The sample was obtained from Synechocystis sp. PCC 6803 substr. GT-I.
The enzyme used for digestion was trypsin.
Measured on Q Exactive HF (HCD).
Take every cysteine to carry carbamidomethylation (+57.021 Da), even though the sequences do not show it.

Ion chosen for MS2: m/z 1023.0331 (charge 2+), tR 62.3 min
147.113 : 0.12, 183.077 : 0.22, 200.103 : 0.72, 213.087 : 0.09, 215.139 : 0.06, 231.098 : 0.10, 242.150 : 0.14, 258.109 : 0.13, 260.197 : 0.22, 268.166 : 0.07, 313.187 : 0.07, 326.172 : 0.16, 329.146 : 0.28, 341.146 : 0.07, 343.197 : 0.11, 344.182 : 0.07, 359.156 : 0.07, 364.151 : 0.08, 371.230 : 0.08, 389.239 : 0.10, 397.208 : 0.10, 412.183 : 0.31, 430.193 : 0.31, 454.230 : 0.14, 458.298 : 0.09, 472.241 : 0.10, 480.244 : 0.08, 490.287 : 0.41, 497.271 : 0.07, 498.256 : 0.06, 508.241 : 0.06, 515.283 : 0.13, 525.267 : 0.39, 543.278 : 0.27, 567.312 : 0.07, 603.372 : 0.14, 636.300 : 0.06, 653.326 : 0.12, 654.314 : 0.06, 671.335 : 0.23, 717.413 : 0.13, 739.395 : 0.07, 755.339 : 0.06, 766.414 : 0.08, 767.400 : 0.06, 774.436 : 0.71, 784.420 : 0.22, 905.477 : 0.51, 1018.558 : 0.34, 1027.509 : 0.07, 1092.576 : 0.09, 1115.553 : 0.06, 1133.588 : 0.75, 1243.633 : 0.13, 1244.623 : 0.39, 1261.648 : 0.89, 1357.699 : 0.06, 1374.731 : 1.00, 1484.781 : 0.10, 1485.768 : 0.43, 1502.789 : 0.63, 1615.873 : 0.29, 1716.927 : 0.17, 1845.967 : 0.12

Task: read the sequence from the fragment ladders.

With a charge of 2+, the precursor at m/z 1023.0331 amounts to 2044.052 Da as a neutral molecule.

Take water plus a proton (19.018) as the start and read the y series from the C-terminus:
y1 147.113: +128.095 = K
y2 260.197: +113.084 = L/I
y3 389.239: +129.042 = E
y4 490.287: +101.048 = T
y5 603.372: +113.085 = L/I
y6 717.413: +114.041 = N
y7 774.436: +57.023 = G
y8 905.477: +131.041 = M
y9 1018.558: +113.081 = L/I
y10 1133.588: +115.030 = D
y11 1261.648: +128.060 = Q
y12 1374.731: +113.083 = L/I
y13 1502.789: +128.058 = Q
y14 1615.873: +113.084 = L/I
y15 1716.927: +101.054 = T
y16 1845.967: +129.040 = E
Last y ion to MH+: 199.09 = a gap that fits A + Q (order open)

b ions: N-terminus first, starting mass one proton (1.007):
b2 200.103: +199.096 = a gap that fits A + Q (order open)
b3 329.146: +129.043 = E
b4 430.193: +101.047 = T
b5 543.278: +113.085 = L/I
b6 671.335: +128.057 = Q
b7 784.420: +113.085 = L/I
b9 1027.509: +243.089 = a gap that fits D + Q, or E + N, or G + W (order open)

From these steps alone: (199.096 Da)ETLQLQDLMGNLTELK. Read L as L or I.

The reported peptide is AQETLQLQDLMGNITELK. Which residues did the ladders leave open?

AQ accounts for the 199.096 gap (calc. 199.096).
Its calculated mass is 2044.051 Da, and the precursor gives 2044.052.

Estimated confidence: very strong, 99%
Explained peaks: 1374.731 y12, 1261.648 y11, 1133.588 y10, 200.103 b2, 774.436 y7, 1502.789 y13, 905.477 y8, 1485.768 y13-NH3, 490.287 y4, 525.267 b5-H2O, 1244.623 y11-NH3, 1018.558 y9, 412.183 b4-H2O, 430.193 b4, 1615.873 y14, 329.146 b3, 543.278 b5, 671.335 b6, 784.420 b7, 260.197 y2, 183.077 b2-NH3, 1716.927 y15, 326.172 ETL-H2O internal, 603.372 y5, 242.150 LQ internal, 717.413 y6, 515.283 a5, 1243.633 y11-H2O, 258.109 QE internal, 653.326 b6-H2O, 147.113 y1, 1845.967 y16, 343.197 TLQ internal, 1484.781 y13-H2O, 389.239 y3, 472.241 QETL internal, 231.098 ET internal, 213.087 ET-H2O internal, 766.414 b7-H2O, 371.230 y3-H2O, 344.182 ETL internal, 1027.509 b9, 341.146 QET-H2O internal, 359.156 QET internal, 215.139 TL internal, 654.314 b6-NH3, 767.400 b7-NH3, 1357.699 y12-NH3